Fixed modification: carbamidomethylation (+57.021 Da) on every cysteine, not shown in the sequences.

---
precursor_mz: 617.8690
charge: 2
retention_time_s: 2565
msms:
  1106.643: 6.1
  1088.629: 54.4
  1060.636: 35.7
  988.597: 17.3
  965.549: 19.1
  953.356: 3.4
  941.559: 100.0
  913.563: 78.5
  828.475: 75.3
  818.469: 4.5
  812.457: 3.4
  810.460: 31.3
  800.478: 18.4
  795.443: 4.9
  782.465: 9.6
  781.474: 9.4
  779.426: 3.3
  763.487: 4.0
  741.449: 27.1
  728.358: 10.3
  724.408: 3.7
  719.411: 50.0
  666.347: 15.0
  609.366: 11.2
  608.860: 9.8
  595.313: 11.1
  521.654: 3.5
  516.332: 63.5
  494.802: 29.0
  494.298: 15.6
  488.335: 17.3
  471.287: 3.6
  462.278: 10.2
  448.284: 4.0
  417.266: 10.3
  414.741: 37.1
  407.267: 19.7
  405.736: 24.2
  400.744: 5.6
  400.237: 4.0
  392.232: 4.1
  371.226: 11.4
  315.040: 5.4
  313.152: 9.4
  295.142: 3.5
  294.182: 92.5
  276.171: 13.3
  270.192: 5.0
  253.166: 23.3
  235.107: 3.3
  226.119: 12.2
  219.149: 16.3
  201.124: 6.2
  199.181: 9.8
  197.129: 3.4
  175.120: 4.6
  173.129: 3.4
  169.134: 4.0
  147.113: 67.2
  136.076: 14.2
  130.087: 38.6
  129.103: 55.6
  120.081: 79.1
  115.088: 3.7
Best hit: LRFVPQSLFK
Confidence in the match: 0.99
Modified residues: none; Calculated monoisotopic mass: 1233.7234 Da; Explained intensity: 85%; Source protein: Gastric triacylglycerol lipase (LIPF, P07098); Position in protein: 214-223; Stretches of unproven order: L1-R2, P5-Q6
Explained peaks: 941.559 [b8], 294.182 [y2], 120.081 [F immonium], 913.563 [a8], 828.475 [b7], 147.113 [y1], 516.332 [b4], 129.103 [y1-H2O], 1088.629 [b9], 719.411 [y6], 130.087 [y1-NH3], 414.741 [b7 2+], 1060.636 [a9], 810.460 [b7-H2O], 741.449 [b6], 405.736 [b7-H2O 2+], 253.166 [b2-NH3], 407.267 [y3], 965.549 [y8], 800.478 [a7], 488.335 [a4], 494.298 [y4], 276.171 [y2-H2O], 226.119 [internal PQ], 371.226 [b6 2+], 609.366 [precursor-H2O 2+ isotope], 417.266 [b3], 462.278 [b8-H2O 2+], 608.860 [precursor-H2O 2+], 313.152 [internal PQS], 201.124 [internal SL], 270.192 [b2], 400.237 [b3-NH3], 169.134 [internal VP-CO], 471.287 [b8 2+], 295.142 [internal PQS-H2O], 173.129 [internal SL-CO], 197.129 [internal VP]

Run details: Sample: Homo sapiens. Peptides were produced with trypsin as the protease. Fragmentation: HCD.